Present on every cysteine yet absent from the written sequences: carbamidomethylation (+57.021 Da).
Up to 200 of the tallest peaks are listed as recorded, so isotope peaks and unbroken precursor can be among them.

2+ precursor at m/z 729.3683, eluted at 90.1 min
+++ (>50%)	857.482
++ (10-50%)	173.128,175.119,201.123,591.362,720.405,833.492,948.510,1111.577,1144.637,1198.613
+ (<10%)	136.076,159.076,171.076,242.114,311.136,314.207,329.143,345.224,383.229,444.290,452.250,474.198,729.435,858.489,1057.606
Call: GTTSYDLEFVGIR, probability 0.99
Elemental formula: C65H100N16O22
Calculated mass: 1456.7198 Da
Bond coverage: 10 of 12
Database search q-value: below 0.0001
Precursor neutral mass: 1456.722 Da
Ions assigned:
mz,ion
136.08,imm Y
159.08,b2
175.12,y1
242.11,b3-H2O
329.14,b4-H2O
345.22,y3
444.29,y4
591.36,y5
720.41,y6
833.49,y7
948.51,y8
1111.58,y9
1198.61,y10
Likely interfering peptide: SLLSSIPGAAVTSVR/2 at m/z 729.42, with b2 201.12, b3 314.21, y9 857.48, y11 1057.61, y12 1144.64

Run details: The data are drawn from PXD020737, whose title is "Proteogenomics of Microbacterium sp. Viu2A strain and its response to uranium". organism=Microbacterium sp. Experimental condition: strain: Viu2A. Enzymatic digestion was performed using trypsin. Instrument for these spectra: Q Exactive HF.